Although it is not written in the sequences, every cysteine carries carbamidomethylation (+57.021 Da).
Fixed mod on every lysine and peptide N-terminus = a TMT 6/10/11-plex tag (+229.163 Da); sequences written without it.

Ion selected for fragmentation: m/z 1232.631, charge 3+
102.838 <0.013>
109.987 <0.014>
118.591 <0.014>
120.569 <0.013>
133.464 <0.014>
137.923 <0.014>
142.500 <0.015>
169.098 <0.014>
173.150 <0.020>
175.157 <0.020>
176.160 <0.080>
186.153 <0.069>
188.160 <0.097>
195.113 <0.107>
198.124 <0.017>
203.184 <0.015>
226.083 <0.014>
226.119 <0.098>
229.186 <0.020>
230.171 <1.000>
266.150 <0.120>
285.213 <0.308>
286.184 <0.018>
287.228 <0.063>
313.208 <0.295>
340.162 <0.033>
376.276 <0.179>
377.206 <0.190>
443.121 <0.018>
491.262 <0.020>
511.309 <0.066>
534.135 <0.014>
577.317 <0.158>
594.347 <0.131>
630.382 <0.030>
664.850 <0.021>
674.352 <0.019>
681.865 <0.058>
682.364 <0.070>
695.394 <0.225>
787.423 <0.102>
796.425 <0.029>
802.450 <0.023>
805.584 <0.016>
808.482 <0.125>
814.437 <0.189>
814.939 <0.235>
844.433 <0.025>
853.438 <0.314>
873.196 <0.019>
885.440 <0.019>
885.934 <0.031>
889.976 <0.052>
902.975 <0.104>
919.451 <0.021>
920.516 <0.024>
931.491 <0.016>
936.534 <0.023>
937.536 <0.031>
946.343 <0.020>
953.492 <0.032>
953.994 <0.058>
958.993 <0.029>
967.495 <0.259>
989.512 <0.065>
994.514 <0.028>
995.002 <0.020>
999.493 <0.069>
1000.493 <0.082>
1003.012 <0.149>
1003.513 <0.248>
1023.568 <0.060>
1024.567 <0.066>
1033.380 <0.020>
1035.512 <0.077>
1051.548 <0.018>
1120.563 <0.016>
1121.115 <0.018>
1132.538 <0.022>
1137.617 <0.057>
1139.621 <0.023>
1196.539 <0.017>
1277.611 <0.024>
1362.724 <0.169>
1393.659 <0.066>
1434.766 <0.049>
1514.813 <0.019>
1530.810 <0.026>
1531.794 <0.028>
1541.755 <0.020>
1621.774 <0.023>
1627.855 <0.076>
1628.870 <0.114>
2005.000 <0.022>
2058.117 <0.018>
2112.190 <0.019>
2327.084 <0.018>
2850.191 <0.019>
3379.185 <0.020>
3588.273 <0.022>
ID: M(ox)PTFESEETKDVEAPPAPQNSQLTW(diox)K
Assignment confidence: very likely, 90%
Calculated monoisotopic mass: 3694.8645 Da | Matched intensity: 50% | Backbone bonds with an ion: 14 of 25 | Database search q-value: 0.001 | Species: Mus musculus | Measured neutral mass: 3694.871 Da | Residues whose order the peaks leave open: P2-E8, T9-D11, V12-E13, P16-A17, P18-Q19
Explained peaks: 230.17 -> cleaved tag, 266.15 -> internal APP, 340.16 -> internal PQN, 376.28 -> y1, 377.21 -> b1, 491.26 -> internal PPAPQ, 511.31 -> b3-CH4SO, 577.32 -> y2-NH3, 594.35 -> y2, 681.87 -> y9²⁺, 682.36 -> y9²⁺+i, 695.39 -> y3, 787.42 -> b5-CH4SO, 808.48 -> y4, 814.44 -> y12²⁺, 814.94 -> y12²⁺+i, 885.44 -> b11²⁺, 885.93 -> b11²⁺+i, 936.53 -> y5, 999.49 -> b13²⁺, 1023.57 -> y6, 1024.57 -> y6+i, 1132.54 -> b8-CH4SO, 1137.62 -> y7, 1196.54 -> b8, 1362.72 -> y9, 1530.81 -> y11, 1627.86 -> y12, 1628.87 -> y12+i

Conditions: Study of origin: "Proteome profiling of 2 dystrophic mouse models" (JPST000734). The biological material was derived from Mus musculus. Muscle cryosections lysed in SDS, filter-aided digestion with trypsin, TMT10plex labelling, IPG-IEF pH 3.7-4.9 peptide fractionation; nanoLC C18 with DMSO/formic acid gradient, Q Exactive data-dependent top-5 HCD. Sample conditions: strain: C57BL/6 background; material: tibialis anterior muscle; health: mixed: healthy and Duchenne muscular dystrophy models; time: 80 weeks of age; multiplexed genotypes: wild type, mdx, mdx52 (3 mice each); fraction: IEF fraction 38. The proteins were cleaved with trypsin. The mass spectrometer used was Q Exactive, with HCD as the fragmentation method.